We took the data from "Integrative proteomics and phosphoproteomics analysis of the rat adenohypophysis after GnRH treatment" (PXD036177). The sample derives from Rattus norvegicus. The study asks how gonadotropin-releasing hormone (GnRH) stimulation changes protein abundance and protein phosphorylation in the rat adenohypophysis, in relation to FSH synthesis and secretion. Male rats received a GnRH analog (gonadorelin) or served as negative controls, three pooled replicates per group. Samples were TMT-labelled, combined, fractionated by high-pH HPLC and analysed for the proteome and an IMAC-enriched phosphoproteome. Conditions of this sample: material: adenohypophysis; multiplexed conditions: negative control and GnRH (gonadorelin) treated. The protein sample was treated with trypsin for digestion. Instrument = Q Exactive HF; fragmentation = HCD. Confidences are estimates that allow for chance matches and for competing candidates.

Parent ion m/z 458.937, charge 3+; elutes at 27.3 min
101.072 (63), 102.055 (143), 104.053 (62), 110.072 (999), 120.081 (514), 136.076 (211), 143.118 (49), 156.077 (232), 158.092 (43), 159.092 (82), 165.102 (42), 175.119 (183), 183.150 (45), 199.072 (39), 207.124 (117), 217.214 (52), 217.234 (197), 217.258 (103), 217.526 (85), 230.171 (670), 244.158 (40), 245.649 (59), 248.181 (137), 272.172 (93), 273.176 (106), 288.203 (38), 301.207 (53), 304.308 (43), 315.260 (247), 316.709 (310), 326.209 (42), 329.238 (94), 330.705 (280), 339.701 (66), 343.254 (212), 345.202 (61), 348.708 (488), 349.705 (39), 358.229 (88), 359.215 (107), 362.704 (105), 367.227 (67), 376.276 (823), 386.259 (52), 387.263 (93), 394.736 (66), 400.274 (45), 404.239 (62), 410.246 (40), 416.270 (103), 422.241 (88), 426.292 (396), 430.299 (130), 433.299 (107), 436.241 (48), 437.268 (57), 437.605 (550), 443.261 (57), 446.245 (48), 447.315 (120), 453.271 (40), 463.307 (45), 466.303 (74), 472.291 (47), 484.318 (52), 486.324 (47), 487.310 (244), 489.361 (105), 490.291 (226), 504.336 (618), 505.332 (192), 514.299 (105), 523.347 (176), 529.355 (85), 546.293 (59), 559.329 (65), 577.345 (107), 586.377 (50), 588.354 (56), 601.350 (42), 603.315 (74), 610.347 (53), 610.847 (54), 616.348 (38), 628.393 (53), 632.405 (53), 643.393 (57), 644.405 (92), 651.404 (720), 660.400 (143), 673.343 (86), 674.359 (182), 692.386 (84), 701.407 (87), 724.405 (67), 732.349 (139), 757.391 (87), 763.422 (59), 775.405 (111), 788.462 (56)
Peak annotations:
| m/z | ion |
|---|---|
| 376.276 | y1 +K[TMT6plex] |
| 504.336 | y2 +Q |
| 651.404 | y3 +F |
| 326.209 | y3^2+ |
| 788.462 | y4 +H |
| 394.736 | y4^2+ |
| 443.261 | y5^2+ +P |
| 343.254 | b1 +[TMT6plex]-I |
| 490.291 | b2 +M[Oxidation] |
| 724.405 | b4 +PH |
| 362.704 | b4^2+ |
| 436.241 | b5^2+ +F |
| 486.324 | y2-18 |
| 487.310 | y2-17 |
| 244.158 | y2-17^2+ |
| 426.292 | b2-64 |
| 523.347 | b3-64 |
| 660.400 | b4-64 |
| 315.260 | a1 |
| 437.605 | prec-64^3+ |
| 101.072 | imm. Q |
| 104.053 | imm. M |
| 110.072 | imm. H |
| 120.081 | imm. F |
| 230.171 | tag ion |
Peptide: [TMT6plex]-IM[Oxidation]PHFQK[TMT6plex]
Certainty: 99%
PTMs: a TMT 6/10/11-plex tag on the N-terminus, oxidation on M2 and a TMT 6/10/11-plex tag on K7 | Formula: C58[13C]8H105N13[15N]2O14S | Intensity explained: 50% | Bond coverage: 6 of 6 | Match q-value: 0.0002 | Order not shown by the fragments: none